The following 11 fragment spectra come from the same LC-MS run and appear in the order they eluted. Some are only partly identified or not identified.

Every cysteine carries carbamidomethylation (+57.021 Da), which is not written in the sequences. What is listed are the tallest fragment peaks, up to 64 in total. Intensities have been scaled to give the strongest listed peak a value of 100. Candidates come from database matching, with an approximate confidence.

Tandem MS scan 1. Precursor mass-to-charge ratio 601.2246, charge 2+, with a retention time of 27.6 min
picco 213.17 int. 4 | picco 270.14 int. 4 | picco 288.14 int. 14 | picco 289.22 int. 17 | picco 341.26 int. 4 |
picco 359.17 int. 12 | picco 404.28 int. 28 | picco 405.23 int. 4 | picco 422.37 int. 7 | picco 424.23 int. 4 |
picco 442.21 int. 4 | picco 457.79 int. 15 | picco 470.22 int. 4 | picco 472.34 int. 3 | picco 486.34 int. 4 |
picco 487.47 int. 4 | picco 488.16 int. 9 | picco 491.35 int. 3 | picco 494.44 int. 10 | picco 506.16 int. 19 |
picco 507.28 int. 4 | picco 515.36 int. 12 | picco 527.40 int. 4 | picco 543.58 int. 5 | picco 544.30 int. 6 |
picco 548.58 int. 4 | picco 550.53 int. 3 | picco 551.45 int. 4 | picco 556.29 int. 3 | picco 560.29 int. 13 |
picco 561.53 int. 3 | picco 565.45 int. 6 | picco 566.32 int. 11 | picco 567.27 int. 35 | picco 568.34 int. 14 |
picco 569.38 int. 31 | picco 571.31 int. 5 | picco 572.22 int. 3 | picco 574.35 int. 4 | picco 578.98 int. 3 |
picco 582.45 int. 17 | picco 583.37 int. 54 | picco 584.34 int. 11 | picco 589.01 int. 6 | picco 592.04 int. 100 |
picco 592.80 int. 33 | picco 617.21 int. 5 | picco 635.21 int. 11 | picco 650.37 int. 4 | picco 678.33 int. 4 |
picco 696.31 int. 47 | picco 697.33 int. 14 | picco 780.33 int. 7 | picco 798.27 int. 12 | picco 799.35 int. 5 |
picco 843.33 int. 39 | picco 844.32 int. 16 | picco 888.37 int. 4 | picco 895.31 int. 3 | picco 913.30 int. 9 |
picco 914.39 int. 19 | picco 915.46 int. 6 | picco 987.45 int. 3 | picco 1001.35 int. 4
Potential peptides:
  DGDAM(+15.99)EYDGGR, probability 0.99
Modified residues: oxidation on M5
Order not fixed by the main ion series: D1-G2, G9-R11
Annotation: b3-18 270.14, b3 288.14, y3 289.22, b4-18 341.26, b4 359.17, y4 404.28, y4 isotope 405.23, y8^2+ 457.79, b5-18 488.16, b5 506.16, b5 isotope 507.28, y9^2+ 515.36, y5 567.27, y5 isotope 568.34, p-18^2+ 592.04, b6-18 617.21, b6 635.21, y6-18 678.33, y6 696.31, y6 isotope 697.33, b7-18 780.33, b7 798.27, b7 isotope 799.35, y7 843.33, y7 isotope 844.32, b8-18 895.31, b8 913.30, y8 914.39, y8 isotope 915.46

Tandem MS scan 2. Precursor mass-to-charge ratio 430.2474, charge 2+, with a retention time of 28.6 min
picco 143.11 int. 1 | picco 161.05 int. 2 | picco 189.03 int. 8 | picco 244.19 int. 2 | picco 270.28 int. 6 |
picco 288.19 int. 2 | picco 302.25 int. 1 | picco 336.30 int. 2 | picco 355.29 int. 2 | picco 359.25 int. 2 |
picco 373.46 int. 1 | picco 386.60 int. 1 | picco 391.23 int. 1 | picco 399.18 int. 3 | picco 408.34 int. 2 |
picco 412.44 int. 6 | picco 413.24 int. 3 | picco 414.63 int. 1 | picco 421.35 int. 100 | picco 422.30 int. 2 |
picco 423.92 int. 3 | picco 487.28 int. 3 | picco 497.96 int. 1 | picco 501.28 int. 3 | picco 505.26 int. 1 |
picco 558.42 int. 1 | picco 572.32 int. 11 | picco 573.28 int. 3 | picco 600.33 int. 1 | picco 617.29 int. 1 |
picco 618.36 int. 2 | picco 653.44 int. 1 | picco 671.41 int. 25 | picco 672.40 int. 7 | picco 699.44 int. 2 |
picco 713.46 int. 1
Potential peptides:
  AGETQLLK, probability 0.45
  KDDQLLK, probability 0.15
  something else, probability 0.40
Different peptides fit this precursor.
Annotation (best match): y3-18 355.29, p-18^2+ 421.35, b5 487.28, y4 501.28, a6 572.32

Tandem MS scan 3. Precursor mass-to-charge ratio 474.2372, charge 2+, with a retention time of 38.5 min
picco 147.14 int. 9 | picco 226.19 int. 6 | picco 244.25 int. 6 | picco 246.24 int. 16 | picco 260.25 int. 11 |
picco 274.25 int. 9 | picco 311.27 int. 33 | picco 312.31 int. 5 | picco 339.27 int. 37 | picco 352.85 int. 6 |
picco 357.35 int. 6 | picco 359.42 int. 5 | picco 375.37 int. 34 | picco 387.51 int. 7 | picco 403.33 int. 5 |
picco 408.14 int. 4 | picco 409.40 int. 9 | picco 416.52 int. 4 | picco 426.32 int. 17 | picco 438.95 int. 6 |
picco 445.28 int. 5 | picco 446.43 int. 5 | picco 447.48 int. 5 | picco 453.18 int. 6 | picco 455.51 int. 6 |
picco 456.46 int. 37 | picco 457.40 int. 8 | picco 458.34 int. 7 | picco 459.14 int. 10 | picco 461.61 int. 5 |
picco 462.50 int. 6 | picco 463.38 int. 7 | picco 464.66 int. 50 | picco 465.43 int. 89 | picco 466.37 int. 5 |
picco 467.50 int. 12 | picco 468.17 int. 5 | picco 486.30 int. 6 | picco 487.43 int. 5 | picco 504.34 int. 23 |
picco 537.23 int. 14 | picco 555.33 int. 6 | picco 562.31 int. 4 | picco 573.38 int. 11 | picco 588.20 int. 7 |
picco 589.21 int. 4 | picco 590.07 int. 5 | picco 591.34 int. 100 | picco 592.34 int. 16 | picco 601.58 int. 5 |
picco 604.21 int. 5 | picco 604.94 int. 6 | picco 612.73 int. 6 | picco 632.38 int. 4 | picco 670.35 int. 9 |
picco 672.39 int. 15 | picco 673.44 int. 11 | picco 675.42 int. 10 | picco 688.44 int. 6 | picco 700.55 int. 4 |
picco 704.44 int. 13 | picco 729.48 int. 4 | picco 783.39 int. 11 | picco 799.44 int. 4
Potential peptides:
  ENISEDIK, probability 0.99
Modified residues: none
Order not fixed by the main ion series: E1-N2
Annotation: y1 147.14, b2-18 226.19, y2 260.25, b3-18 339.27, y3 375.37, b4-18 426.32, p-18^2+ 465.43, y4-18 486.30, y4 504.34, b5-18 555.33, b5 or y5-18 573.38, y5 591.34, y5 isotope 592.34, b6-18 670.35, b6 688.44, y6 704.44, b7-18 783.39

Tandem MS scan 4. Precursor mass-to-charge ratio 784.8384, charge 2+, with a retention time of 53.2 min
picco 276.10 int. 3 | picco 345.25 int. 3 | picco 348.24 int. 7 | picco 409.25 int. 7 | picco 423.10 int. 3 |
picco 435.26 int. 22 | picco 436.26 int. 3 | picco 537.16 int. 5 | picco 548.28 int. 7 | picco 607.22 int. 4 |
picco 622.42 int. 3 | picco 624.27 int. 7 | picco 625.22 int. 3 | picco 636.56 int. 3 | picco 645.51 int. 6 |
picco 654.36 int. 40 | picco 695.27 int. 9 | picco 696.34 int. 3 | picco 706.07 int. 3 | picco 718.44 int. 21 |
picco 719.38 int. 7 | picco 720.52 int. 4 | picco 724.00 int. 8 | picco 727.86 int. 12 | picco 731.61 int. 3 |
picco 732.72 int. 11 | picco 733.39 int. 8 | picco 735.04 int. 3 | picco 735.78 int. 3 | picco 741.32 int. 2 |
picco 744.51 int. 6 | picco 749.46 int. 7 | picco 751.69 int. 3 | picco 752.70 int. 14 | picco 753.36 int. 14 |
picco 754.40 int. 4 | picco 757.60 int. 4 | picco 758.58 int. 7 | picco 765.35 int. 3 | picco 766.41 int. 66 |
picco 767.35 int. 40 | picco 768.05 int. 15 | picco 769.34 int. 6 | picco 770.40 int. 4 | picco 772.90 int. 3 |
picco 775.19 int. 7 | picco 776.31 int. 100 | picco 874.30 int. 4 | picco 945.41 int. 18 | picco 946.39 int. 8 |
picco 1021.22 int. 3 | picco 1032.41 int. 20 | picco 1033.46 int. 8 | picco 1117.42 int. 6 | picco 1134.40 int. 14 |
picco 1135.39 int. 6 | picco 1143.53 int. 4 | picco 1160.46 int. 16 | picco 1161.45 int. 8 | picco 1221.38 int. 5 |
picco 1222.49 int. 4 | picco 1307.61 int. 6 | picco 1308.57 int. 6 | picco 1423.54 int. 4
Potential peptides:
  NFM(+15.99)QSYSM(+15.99)ISSNK, probability 0.99
Modified residues: oxidation on M3 and oxidation on M8
Order not fixed by the main ion series: Y6-S7, N12-K13
Annotation: b3 409.25, y4 435.26, y4 isotope 436.26, b4 537.16, y5 548.28, b5-17 607.22, b5 624.27, b5 isotope 625.22, y11^2+ 654.36, y6 695.27, y6 isotope 696.34, y12^2+ 727.86, y7-17 765.35, b6-18 769.34, b7 874.30, y8 945.41, y8 isotope 946.39, b8 1021.22, y9 1032.41, y9 isotope 1033.46, b9-17 1117.42, b9 1134.40, b9 isotope 1135.39, y10-17 1143.53, y10 1160.46, y10 isotope 1161.45, b10 1221.38, b10 isotope 1222.49, y11 1307.61, b11 1308.57

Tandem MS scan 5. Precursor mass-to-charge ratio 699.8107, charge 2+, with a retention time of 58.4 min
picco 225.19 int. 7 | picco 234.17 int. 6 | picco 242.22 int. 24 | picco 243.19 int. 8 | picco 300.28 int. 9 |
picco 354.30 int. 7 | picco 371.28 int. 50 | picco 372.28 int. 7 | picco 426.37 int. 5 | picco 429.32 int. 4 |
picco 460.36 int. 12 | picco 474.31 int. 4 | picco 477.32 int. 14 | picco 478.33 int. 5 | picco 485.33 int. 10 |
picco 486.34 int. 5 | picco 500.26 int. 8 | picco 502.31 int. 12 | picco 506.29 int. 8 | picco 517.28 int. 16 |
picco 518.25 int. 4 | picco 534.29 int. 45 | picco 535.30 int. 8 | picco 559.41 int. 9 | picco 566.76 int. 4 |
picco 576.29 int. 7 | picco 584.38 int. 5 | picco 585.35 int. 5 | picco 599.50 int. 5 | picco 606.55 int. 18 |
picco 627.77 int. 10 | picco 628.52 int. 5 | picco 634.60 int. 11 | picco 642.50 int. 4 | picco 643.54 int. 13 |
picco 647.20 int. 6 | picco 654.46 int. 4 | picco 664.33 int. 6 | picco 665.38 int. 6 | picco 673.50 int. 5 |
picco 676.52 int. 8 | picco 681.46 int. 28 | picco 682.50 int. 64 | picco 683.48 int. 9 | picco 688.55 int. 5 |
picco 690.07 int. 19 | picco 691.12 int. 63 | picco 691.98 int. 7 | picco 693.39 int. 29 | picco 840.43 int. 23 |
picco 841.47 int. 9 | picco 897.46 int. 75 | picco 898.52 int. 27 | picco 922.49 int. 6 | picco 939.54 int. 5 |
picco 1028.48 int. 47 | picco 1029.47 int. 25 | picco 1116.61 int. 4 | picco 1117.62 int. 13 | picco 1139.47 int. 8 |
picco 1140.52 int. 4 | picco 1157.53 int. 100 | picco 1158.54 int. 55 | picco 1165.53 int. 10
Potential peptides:
  LQEMGFSENESK, probability 0.99
Modified residues: none
Order not fixed by the main ion series: S7-E8, N9-E10, S11-K12
Annotation: b2-17 225.19, y2 234.17, b2 242.22, b3-17 354.30, b3 371.28, b3 isotope 372.28, y4-17 460.36, a4 474.31, y4 477.32, y4 isotope 478.33, b4-17 485.33, b4 502.31, b5 559.41, y11^2+ 643.54, p-18^2+ 691.12, y6 693.39, y7 840.43, y7 isotope 841.47, y8 897.46, y8 isotope 898.52, b8 922.49, y9 1028.48, y9 isotope 1029.47, y10-18 1139.47, y10 1157.53, y10 isotope 1158.54, b10 1165.53

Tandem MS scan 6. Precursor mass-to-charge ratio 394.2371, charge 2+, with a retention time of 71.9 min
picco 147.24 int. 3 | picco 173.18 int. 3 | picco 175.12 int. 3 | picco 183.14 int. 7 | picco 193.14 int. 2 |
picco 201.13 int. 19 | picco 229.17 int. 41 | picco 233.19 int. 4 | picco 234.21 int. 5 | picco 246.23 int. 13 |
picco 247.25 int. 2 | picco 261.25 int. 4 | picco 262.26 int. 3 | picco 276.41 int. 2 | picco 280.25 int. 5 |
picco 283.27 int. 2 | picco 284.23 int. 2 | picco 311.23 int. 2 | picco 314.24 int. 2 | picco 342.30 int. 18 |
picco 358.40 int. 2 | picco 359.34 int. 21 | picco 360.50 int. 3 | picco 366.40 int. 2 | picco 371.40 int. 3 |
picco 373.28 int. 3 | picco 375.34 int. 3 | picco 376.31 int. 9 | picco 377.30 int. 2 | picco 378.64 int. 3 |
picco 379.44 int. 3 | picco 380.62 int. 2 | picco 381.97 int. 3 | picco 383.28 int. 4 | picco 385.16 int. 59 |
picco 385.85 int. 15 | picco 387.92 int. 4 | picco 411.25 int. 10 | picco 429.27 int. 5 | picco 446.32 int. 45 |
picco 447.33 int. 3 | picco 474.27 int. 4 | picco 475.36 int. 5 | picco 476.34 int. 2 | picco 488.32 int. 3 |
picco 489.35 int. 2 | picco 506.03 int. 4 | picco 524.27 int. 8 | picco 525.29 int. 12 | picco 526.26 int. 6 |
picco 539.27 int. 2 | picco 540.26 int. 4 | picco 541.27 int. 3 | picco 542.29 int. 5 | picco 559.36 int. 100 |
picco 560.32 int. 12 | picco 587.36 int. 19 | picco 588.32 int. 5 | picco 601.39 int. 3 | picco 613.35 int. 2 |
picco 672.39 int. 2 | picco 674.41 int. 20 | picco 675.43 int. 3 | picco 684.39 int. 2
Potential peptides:
  LDLSLAR, probability 0.99
Modified residues: none
Order not fixed by the main ion series: none
Annotation: y1 175.12, a2 201.13, b2 229.17, y2 246.23, a3 314.24, b3 or y3-17 342.30, y3 359.34, y3 isotope 360.50, p-18^2+ 385.16, b4-18 411.25, y4 446.32, y4 isotope 447.33, b5-18 524.27, y5 559.36, y5 isotope 560.32, y6 674.41, y6 isotope 675.43

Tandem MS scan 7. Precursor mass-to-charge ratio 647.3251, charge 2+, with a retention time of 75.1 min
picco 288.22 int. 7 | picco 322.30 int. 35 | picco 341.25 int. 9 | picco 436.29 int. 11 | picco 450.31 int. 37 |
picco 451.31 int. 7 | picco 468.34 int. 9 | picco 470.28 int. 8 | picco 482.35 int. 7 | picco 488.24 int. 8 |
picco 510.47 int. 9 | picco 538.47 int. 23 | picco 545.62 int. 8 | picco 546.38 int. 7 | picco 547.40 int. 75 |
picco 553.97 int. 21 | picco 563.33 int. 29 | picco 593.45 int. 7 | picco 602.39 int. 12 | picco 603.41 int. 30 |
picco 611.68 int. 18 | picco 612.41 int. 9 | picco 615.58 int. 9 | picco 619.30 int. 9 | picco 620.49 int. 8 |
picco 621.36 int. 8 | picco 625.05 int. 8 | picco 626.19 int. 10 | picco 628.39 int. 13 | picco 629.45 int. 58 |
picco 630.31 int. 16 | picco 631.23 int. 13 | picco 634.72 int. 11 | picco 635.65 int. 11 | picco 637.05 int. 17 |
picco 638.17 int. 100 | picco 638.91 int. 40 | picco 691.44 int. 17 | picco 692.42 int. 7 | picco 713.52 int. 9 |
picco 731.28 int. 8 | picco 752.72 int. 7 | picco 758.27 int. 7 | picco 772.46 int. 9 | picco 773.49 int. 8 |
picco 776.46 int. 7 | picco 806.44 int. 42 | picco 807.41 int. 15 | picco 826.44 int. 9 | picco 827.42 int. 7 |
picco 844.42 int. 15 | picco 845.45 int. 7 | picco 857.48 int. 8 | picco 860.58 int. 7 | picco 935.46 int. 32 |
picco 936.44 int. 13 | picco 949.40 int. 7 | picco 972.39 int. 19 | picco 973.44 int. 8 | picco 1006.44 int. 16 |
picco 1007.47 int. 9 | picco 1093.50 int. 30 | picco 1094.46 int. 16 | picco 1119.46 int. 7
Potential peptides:
  SLSAEDQLQFR, probability 0.99
Modified residues: none
Order not fixed by the main ion series: S1-L2
Annotation: b3 288.22, y2 322.30, b4-18 341.25, y3 450.31, y3 isotope 451.31, y7^2+ 468.34, b5-18 470.28, b5 488.24, y9^2+ 547.40, y4 563.33, b6 603.41, p-18^2+ 638.17, y5 691.44, y5 isotope 692.42, b7 731.28, y6 806.44, y6 isotope 807.41, b8-18 826.44, b8 844.42, b8 isotope 845.45, y7 935.46, y7 isotope 936.44, b9 972.39, b9 isotope 973.44, y8 1006.44, y8 isotope 1007.47, y9 1093.50, y9 isotope 1094.46, b10 1119.46

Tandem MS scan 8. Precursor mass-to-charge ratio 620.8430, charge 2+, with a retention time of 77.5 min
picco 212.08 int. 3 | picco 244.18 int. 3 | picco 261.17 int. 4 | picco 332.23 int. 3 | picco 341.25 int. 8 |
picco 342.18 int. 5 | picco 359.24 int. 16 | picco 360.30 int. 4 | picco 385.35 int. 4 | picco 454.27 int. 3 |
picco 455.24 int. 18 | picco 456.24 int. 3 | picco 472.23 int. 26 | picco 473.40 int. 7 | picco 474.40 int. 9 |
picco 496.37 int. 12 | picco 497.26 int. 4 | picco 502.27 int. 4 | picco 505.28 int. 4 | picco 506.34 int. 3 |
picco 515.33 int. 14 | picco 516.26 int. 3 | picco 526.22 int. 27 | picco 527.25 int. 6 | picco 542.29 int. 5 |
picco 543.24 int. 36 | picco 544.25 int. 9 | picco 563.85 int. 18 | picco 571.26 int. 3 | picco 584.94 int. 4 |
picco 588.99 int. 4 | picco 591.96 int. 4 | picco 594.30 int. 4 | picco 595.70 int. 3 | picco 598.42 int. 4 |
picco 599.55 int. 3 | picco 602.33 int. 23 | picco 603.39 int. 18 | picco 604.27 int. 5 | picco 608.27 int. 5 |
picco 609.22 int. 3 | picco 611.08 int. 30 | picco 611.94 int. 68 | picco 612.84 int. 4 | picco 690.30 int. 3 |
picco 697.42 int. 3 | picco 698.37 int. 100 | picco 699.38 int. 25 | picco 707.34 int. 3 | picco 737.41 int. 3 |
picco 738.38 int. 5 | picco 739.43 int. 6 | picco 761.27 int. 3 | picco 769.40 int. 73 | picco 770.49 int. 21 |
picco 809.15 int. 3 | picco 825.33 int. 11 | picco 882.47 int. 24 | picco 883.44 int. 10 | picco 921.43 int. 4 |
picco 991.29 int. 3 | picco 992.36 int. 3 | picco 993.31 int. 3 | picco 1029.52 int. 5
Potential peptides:
  NPFLAPVNVNR, probability 0.99
Modified residues: none
Order not fixed by the main ion series: P6-V7, N8-R11
Annotation: b2 212.08, b3 359.24, b3 isotope 360.30, b4-18 454.27, b4-17 455.24, b4-17 isotope 456.24, b4 472.23, b4 isotope 473.40, y4 502.27, y9^2+ or a5 515.33, b5-17 526.22, b5-17 isotope 527.25, b5 543.24, b5 isotope 544.25, y10^2+ 563.85, p-18^2+ 611.94, y6 698.37, y6 isotope 699.38, b7 739.43, y7 769.40, y7 isotope 770.49, y8 882.47, y8 isotope 883.44, y9 1029.52

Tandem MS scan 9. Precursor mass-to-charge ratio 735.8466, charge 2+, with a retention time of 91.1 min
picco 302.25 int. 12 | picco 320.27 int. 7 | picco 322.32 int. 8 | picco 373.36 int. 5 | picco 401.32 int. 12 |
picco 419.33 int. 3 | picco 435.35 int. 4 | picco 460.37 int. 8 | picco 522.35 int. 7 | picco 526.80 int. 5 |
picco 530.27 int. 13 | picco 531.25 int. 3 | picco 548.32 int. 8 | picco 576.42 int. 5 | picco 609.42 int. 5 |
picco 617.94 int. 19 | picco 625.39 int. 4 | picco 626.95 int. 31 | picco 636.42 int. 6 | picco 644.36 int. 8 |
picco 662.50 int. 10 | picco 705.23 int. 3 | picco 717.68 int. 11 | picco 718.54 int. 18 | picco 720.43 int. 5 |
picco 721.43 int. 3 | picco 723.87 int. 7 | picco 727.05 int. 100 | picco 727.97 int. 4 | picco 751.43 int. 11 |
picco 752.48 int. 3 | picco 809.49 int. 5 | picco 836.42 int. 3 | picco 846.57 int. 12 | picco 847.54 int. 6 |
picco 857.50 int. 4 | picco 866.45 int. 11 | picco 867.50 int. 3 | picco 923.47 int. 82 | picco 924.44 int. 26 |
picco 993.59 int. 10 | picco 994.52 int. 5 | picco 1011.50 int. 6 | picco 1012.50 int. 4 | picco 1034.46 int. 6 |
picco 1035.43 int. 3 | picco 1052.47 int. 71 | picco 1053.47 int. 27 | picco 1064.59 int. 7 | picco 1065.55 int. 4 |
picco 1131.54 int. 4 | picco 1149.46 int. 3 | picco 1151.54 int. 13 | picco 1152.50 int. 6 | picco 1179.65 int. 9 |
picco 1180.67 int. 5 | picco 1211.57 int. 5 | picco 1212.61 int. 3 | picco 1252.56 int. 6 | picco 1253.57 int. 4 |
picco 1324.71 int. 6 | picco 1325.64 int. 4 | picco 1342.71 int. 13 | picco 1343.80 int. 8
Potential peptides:
  FATVEGDDNSIFR, probability 0.99
Modified residues: none
Order not fixed by the main ion series: F12-R13
Annotation: b3-18 302.25, b3 320.27, y2 322.32, b4-18 401.32, b4 419.33, y3 435.35, y4 522.35, y9^2+ 526.80, b5-18 530.27, b5 548.32, y10^2+ 576.42, y11-18^2+ 617.94, y11^2+ 626.95, y5 636.42, y12^2+ 662.50, b7 720.43, p-18^2+ 727.05, y6 751.43, y6 isotope 752.48, y7 866.45, y7 isotope 867.50, y8 923.47, y8 isotope 924.44, y9-18 1034.46, y9 1052.47, y9 isotope 1053.47, b11-18 1131.54, b11 1149.46, y10 1151.54, y10 isotope 1152.50, y11 1252.56, y11 isotope 1253.57

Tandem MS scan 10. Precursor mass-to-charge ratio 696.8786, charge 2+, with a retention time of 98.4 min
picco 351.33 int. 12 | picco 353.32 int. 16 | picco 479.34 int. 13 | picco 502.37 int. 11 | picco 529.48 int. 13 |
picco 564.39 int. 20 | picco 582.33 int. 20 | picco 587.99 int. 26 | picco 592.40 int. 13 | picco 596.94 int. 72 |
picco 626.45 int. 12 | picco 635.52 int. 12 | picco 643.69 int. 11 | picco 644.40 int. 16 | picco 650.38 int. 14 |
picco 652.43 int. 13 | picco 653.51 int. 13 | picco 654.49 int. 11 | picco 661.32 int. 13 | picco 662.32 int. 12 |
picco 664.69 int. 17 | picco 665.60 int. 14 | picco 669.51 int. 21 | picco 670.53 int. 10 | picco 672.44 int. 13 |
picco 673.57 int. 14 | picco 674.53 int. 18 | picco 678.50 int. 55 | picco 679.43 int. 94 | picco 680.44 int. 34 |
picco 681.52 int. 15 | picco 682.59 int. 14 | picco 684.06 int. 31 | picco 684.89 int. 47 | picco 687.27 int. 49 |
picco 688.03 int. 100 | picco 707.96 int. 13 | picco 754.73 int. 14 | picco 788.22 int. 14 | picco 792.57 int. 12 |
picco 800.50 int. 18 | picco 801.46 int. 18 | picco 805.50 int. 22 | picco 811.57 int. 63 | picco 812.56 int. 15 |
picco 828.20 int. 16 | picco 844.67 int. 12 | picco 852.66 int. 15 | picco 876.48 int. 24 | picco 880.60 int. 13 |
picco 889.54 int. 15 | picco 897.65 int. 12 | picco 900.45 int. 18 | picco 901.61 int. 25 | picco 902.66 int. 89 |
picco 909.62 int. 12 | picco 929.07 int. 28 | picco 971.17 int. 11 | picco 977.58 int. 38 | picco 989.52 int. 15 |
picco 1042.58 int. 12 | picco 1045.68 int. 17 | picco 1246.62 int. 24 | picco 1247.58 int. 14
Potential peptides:
  SGASLTANVLQGFK, probability 0.98
Modified residues: none
Order not fixed by the main ion series: G2-L5, N8-V9, G12-F13
Annotation: y3 351.33, y4 479.34, y5 592.40, y13^2+ 653.51, p-18^2+ 688.03, b9 801.46, y7 805.50, y8 876.48, y9 977.58, b11 1042.58, b13 1246.62, b13 isotope 1247.58

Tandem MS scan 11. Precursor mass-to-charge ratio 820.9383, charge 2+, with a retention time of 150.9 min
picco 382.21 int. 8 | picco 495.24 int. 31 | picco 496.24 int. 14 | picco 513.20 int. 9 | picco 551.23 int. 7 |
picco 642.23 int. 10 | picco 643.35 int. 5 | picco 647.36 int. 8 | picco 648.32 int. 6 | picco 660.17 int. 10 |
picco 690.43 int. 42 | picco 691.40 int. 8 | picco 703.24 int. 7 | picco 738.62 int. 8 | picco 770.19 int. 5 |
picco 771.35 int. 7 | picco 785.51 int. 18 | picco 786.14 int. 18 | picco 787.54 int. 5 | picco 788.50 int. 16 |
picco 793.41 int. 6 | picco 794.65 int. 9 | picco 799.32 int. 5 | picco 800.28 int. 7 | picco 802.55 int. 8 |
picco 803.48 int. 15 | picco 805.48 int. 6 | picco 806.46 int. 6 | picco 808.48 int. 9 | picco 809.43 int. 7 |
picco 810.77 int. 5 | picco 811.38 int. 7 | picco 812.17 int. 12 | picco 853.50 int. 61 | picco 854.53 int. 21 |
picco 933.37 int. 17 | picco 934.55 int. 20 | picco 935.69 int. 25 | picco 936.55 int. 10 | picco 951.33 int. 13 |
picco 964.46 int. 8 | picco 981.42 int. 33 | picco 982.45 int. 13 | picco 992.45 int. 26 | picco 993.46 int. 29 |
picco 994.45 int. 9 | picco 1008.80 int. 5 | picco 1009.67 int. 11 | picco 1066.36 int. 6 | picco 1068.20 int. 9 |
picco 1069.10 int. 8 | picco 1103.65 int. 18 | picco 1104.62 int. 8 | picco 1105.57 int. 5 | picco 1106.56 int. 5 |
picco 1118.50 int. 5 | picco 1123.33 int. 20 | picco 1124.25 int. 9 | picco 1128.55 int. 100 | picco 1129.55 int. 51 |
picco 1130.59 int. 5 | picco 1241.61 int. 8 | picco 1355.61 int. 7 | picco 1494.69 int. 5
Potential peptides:
  EGVNIFQYPAYLVK, probability 0.99
Modified residues: none
Source protein: Tripartite motif-containing protein 2 (A0A8W8IM49)
Order not fixed by the main ion series: E1-V3, P9-K14
Annotation: b4-18 382.21, b5-18 495.24, b5 513.20, b6-18 642.23, b6 660.17, y6 690.43, y6 isotope 691.40, b7-18 770.19, b7-17 771.35, b7 788.50, p-18^2+ 812.17, y7 853.50, y7 isotope 854.53, b8-18 933.37, b8 951.33, y8-17 964.46, y8 981.42, y8 isotope 982.45, y9 1128.55, y9 isotope 1129.55, y10 1241.61, y11 1355.61

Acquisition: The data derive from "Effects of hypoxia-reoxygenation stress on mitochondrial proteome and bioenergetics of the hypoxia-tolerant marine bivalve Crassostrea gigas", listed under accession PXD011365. The biological source of the sample is Magallana gigas. Experimental condition: material: gill mitochondria; extract: phosphoprotein-enriched mitochondrial proteins. The sample was digested using trypsin. Precursor fragmentation: CID. Fragment m/z values are accurate only to about 0.5.